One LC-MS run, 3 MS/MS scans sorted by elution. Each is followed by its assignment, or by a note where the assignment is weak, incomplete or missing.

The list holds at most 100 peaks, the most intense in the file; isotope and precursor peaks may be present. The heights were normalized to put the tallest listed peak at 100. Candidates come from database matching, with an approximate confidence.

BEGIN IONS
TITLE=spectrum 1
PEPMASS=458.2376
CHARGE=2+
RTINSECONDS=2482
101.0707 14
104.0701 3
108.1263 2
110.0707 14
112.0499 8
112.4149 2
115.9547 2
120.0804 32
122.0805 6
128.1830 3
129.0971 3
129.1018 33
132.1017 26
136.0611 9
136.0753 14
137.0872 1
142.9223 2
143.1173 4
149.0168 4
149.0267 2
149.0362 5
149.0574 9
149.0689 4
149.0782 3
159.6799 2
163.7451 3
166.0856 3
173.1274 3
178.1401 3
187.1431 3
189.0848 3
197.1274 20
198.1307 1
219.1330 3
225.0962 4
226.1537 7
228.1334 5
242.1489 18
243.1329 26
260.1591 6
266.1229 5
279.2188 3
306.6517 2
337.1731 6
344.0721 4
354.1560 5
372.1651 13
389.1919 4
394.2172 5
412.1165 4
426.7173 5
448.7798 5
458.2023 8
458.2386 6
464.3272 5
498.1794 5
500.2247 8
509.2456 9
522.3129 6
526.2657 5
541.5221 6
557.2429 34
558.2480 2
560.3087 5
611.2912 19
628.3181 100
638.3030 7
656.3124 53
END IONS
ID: unidentified

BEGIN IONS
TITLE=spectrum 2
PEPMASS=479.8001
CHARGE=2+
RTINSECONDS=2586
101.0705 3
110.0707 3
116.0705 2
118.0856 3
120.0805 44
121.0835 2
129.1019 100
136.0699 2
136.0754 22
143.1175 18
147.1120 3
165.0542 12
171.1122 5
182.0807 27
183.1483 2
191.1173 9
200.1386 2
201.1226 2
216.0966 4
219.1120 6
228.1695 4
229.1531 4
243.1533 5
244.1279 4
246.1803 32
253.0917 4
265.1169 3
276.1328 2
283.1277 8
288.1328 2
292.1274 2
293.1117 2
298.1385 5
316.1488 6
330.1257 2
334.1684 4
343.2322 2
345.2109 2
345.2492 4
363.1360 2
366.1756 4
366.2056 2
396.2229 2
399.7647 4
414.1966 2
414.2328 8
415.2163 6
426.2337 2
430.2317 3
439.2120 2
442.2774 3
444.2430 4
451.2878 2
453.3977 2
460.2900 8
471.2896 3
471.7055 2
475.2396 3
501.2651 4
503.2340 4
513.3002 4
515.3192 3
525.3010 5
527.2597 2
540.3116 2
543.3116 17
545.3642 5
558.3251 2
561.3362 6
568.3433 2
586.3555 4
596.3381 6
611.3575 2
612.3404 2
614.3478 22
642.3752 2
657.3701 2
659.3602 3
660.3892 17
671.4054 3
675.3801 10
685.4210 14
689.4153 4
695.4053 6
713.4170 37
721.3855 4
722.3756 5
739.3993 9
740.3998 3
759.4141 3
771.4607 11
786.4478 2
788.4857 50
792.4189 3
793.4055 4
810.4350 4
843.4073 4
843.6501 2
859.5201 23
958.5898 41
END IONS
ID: GLKDSLVKV
Posterior probability: 99%
Chemical formula: C43H79N11O13
Calculated monoisotopic mass: 957.5859 Da
Matched intensity: 41%
Protein: Ras-related protein Rab-44 (RAB44, Q7Z6P3)
Peak annotations:
788.4857: y7
958.5898: parent
713.4170: b7
246.1803: y2
614.3478: b6
143.1175: a2
660.3892: y6
685.4210: a7
771.4607: y7-NH3
414.2328: b4
316.1488: internal DSL
596.3381: b6-H2O
415.2163: internal DSLV
695.4053: b7-H2O
545.3642: y5
298.1385: internal DSL-H2O
171.1122: b2
586.3555: a6
444.2430: internal LKDS
228.1695: y2-H2O
501.2651: b5
229.1531: y2-NH3
345.2492: y3
471.2896: parent-NH3^2
118.0856: y1
642.3752: y6-H2O
451.2878: y8^2
396.2229: b4-H2O

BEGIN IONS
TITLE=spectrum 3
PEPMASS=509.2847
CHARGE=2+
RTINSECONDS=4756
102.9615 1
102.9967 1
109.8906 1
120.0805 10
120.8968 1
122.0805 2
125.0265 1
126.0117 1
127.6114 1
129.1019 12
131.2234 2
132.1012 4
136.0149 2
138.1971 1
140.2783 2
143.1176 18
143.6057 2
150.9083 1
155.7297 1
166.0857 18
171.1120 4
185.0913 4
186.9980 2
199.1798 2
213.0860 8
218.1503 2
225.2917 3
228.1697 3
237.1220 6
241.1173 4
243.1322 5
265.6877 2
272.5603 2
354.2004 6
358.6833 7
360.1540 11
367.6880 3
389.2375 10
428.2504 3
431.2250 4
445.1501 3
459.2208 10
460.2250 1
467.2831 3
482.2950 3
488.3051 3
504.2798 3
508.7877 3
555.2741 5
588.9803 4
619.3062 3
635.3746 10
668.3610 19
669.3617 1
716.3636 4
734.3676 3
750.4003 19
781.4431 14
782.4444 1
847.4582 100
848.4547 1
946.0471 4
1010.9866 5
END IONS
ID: GLPDFVKEL
Posterior probability: 98%
Chemical formula: C48H76N10O14
Calculated monoisotopic mass: 1016.5542 Da
Matched intensity: 57%
Protein: Probable maltase-glucoamylase 2 (MGAM2, Q2M2H8)
Peak annotations:
847.4582: y7
750.4003: y6
143.1176: a2
360.1540: internal PDF
459.2208: internal PDFV
389.2375: y3
635.3746: y5
120.0805: imm. F
213.0860: internal PD
243.1322: y2-H2O
171.1120: b2
132.1012: y1
185.0913: internal PD-CO
504.2798: internal FVKE
488.3051: y4
228.1697: internal VK
460.2250: internal PDFV+i
848.4547: y7+i

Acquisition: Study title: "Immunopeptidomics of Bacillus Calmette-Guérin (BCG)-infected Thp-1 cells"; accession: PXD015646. Conditions of this sample: organism: Homo sapiens infected with Mycobacterium bovis BCG; strain: THP-1; material: macrophage-like cells (PMA-differentiated); treatment: infection with BCG-GFP; extract: HLA class I-bound peptides (W6/32 immunoprecipitation); fraction: pooled odd HPLC fractions. Enzyme: none (no digestion step). These spectra were measured on Orbitrap Fusion Lumos.